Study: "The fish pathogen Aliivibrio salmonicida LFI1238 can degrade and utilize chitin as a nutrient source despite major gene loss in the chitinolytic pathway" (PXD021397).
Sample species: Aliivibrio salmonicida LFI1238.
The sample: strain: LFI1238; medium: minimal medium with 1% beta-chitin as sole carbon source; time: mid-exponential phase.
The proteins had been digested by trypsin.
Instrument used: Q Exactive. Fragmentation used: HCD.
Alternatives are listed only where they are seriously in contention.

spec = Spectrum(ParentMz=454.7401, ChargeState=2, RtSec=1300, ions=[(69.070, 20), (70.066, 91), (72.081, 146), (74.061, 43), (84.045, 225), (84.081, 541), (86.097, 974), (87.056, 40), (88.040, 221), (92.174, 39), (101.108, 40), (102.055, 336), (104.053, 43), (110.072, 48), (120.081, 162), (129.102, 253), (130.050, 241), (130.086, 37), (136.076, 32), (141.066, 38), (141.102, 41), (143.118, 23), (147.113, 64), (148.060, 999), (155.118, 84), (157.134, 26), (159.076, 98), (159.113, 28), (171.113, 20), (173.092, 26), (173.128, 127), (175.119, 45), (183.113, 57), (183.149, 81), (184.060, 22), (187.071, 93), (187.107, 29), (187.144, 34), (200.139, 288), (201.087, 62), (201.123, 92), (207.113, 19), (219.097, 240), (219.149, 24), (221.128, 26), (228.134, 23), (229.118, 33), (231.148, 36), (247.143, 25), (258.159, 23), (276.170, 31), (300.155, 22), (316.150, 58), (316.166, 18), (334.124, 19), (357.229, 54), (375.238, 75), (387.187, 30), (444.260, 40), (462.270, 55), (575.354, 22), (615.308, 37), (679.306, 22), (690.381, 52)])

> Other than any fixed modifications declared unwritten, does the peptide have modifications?
No reportable modification.

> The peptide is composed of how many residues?
8 residues.

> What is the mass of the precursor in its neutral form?
Applying (m/z − 1.00728) × 2 yields 907.466 Da.

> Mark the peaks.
{"148.060": "y1+", "219.097": "y2+", "334.124": "y3+", "276.170": "b2+", "375.238": "b3+", "462.270": "b4+", "575.354": "b5+", "690.381": "b6+", "130.050": "y1-H2O+", "201.087": "y2-H2O+", "258.159": "b2-H2O+", "357.229": "b3-H2O+", "444.260": "b4-H2O+", "101.108": "a1+", "159.076": "int. DA-CO", "159.113": "int. VS-CO", "173.128": "int. SI-CO", "183.113": "int. SI-H2O", "187.071": "int. DA", "187.107": "int. VS", "201.123": "int. SI", "219.149": "int. FV-CO", "229.118": "int. ID", "247.143": "int. FV", "300.155": "int. IDA", "316.150": "int. SID", "387.187": "int. SIDA", "72.081": "Imm-V", "84.045": "Imm-E-H2O", "84.081": "Imm-K-NH3", "86.097": "Imm-L/I", "88.040": "Imm-D", "102.055": "Imm-E", "120.081": "Imm-F"}

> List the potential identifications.
KFVSIDAE, 0.99

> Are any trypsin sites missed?
1, C-terminal to K1.